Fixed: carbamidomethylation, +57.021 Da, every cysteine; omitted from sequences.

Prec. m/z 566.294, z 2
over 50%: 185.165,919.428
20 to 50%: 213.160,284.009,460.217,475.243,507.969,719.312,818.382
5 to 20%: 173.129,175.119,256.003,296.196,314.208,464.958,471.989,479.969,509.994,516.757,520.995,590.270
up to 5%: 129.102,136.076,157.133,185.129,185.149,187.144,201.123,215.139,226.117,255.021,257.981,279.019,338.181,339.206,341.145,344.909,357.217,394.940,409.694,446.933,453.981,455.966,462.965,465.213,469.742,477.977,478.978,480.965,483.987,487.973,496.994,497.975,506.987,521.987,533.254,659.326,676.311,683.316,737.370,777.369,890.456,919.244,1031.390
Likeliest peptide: VITVEDHYR
Assignment confidence: firm
Lower-ranked matches: nothing close
Formula: C50H78N14O16
Monoisotopic mass: 1130.5720 Da
Intensity explained: 61%
Cleavages seen: 8 of 8
Taxon: Homo sapiens
Peaks accounted for: immonium Y (136.08); int. TV-28 (173.13); y1 (175.12); a2 (185.17); int. IT-28 (187.14); int. TV (201.12); b2 (213.16); int. IT (215.14); b3-18 (296.20); b3 (314.21); y2 (338.18); y6^2+ (409.69); y7^2+ (460.22); y3 (475.24); y8^2+ (516.76); y4 (590.27); y5 (719.31); y6 (818.38); y7 (919.43)

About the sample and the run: Sample source (organism): Homo sapiens. Proteins were cut into peptides with trypsin. Fragmented using HCD.